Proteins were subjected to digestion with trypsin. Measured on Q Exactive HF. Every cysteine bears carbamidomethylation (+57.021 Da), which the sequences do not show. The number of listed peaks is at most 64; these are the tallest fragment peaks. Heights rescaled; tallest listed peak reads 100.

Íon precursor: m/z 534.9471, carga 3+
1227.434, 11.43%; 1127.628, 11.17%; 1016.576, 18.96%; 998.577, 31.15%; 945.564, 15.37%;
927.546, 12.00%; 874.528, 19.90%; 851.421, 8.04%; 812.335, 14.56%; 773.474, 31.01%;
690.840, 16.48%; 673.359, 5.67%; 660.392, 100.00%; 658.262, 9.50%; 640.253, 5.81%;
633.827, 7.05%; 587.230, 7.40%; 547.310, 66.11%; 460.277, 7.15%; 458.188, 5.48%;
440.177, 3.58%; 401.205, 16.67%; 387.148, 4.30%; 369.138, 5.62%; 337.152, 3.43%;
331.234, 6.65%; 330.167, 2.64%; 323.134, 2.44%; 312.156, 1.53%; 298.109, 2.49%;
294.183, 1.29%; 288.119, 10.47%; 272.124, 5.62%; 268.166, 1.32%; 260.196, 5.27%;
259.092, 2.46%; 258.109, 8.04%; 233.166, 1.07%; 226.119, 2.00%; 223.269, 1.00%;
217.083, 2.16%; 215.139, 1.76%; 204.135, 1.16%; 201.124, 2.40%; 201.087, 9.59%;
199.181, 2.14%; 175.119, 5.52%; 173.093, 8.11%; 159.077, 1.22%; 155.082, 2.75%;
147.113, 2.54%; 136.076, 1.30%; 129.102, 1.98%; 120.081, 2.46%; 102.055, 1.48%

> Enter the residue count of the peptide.
The peptide is 16 residues long.

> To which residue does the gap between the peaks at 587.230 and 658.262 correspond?
The two peaks differ by 71.032; this matches alanine (A), residue mass 71.037.

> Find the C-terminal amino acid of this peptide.
Lysine, symbol K.

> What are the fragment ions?
147.113 y1, 260.196 y2, 331.234 y3, 460.277 y4, 547.310 y5, 660.392 y6, 773.474 y7, 874.528 y8, 945.564 y9, 673.359 y13 2+, 201.087 b2, 258.109 b3, 387.148 b4, 458.188 b5, 587.230 b6, 658.262 b7, 129.102 y1-H2O, 927.546 y9-H2O, 998.577 y10-H2O, 1127.628 y11-H2O, 369.138 b4-H2O, 440.177 b5-H2O, 640.253 b7-H2O, 812.335 b9-H2O, 173.093 a2, 201.124 IS internal, 215.139 TL internal, 217.083 SE internal, 272.124 AEA internal, 288.119 SEA internal, 312.156 ISE-H2O internal, 330.167 ISE internal, 401.205 ISEA internal, 102.055 E immonium

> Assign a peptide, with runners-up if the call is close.
AEGEAEAATLISEAIK 99%

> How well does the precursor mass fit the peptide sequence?
The calculated m/z comes out at 534.9456, for an error of +2.9 ppm.

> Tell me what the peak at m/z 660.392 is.
At m/z 660.392: y6, corresponding to the last 6 residues (ISEAIK), charge 1+.

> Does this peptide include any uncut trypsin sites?
It has none.